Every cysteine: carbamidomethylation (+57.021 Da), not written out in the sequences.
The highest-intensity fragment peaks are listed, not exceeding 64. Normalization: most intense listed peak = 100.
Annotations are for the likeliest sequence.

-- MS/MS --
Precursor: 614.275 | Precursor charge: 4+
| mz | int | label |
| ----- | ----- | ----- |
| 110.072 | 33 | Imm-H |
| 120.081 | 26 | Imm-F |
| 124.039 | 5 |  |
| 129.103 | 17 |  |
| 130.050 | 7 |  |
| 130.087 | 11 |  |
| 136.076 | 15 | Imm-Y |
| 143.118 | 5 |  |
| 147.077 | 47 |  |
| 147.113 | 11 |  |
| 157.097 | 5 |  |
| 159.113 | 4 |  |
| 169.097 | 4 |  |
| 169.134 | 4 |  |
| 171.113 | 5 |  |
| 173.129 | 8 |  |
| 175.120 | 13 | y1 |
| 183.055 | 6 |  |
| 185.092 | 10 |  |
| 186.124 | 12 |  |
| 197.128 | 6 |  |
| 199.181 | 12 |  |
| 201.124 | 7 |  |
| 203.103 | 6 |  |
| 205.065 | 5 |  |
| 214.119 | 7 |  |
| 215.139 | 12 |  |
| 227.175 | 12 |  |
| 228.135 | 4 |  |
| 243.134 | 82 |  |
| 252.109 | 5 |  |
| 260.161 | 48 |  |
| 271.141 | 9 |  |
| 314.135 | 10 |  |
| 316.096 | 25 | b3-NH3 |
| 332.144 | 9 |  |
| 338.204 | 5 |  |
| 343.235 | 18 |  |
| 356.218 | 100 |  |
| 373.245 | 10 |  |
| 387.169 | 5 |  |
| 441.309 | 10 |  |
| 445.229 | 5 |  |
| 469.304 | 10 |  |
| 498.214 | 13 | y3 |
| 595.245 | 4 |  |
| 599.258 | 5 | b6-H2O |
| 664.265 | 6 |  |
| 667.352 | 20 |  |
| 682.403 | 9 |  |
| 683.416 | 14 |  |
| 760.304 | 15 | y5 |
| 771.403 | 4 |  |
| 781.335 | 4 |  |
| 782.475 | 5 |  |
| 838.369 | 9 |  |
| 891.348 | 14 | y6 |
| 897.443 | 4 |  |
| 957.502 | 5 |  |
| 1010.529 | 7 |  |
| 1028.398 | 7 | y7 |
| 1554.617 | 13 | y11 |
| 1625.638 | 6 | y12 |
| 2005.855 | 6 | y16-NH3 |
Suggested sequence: QGM(+15.99)VQGVLAHEM(+15.99)IHMFDYCR
Match probability: 90%
Elemental formula: C104H160N30O31S4 | Monoisotopic mass: 2453.0749 Da | Cleavages seen: 7 of 19 | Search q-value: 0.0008 | Precursor neutral mass: 2453.071 Da | Residues the ladder does not order: Q1-L8, H10-I13, F16-D17, Y18-C19

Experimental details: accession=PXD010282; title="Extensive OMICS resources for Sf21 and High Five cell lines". The study's record names Spodoptera frugiperda and Trichoplusia ni. Enzyme used for proteolysis: trypsin. Fragments with a clear isotope pattern were recalculated as singly charged ions.